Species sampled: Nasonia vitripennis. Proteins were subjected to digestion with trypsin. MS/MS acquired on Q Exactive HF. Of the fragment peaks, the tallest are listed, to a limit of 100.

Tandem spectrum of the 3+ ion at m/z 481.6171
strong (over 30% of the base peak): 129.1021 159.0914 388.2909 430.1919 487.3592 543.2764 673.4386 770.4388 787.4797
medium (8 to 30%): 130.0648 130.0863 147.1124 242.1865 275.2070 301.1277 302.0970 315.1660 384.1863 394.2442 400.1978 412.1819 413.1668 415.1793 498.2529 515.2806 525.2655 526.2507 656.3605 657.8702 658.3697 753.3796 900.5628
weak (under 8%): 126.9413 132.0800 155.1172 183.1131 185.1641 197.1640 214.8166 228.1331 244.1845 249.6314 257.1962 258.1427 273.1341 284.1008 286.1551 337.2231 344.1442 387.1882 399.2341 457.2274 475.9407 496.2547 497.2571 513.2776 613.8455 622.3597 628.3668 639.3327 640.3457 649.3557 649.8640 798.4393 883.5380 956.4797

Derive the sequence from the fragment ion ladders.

For precursor m/z 481.6171 and charge 3+: neutral mass 1441.829 Da.

The y-ion series, read from the C-terminus, with a start of 19.018 (water plus a proton):
y1 147.1124: +128.0946 = K
y2 275.2070: +128.0946 = K
y3 388.2909: +113.0839 = L/I
y4 487.3592: +99.0683 = V
y5 673.4386: +186.0794 = W
y6 787.4797: +114.0411 = N
y7 900.5628: +113.0831 = L/I
MH+ exceeds the last y ion by 542.27, corresponding to residues left unassigned

Take a proton (1.007) as the start and read the b series from the N-terminus:
b ion 315.1660: +314.1587 = a gap that may be K + W (this step gives no order)
b ion 430.1919: +115.0259 = D
b ion 543.2764: +113.0845 = L/I
b ion 656.3605: +113.0841 = L/I
b ion 956.4797: +300.1192 = a gap that may be H + Y, or N + W (this step gives no order)

That gives (314.1587 Da)DLLNWVLKK; these steps do not settle the rest. L stands for leucine or isoleucine, which have the same mass.

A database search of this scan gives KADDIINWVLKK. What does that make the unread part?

314.1587: KAD, 314.159 by calculation
Calculated mass 1441.829 Da; observed 1441.829 Da.

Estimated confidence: 0.99
What each peak is:
- y1-H2O+, 129.1021
- y1-NH3+, 130.0863
- y1+, 147.1124
- imm W, 159.0914
- b2-NH3+, 183.1131
- int. IN, 228.1331
- int. LK, 242.1865
- y4++, 244.1845
- y2-H2O+, 257.1962
- int. NW-CO, 273.1341
- y2+, 275.2070
- int. WV, 286.1551
- int. NW, 301.1277
- int. ADD, 302.0970
- b3+, 315.1660
- y5++, 337.2231
- int. DDI, 344.1442
- y3+, 388.2909
- y6++, 394.2442
- int. NWV, 400.1978
- b4-H2O+, 412.1819
- b4-NH3+, 413.1668
- int. ADDI, 415.1793
- b4+, 430.1919
- int. DDII, 457.2274
- precursor-NH3+++, 475.9407
- y4+, 487.3592
- int. INWV, 513.2776
- a5+, 515.2806
- b5-H2O+, 525.2655
- b5-NH3+, 526.2507
- b5+, 543.2764
- y10-NH3++, 613.8455
- y10++, 622.3597
- a6+, 628.3668
- b6-NH3+, 639.3327
- y11-NH3++, 649.3557
- b6+, 656.3605
- y11++, 657.8702
- y11++ iso1, 658.3697
- y5+, 673.4386
- b7-NH3+, 753.3796
- y6+, 787.4797
- y7-NH3+, 883.5380
- y7+, 900.5628
- b8+, 956.4797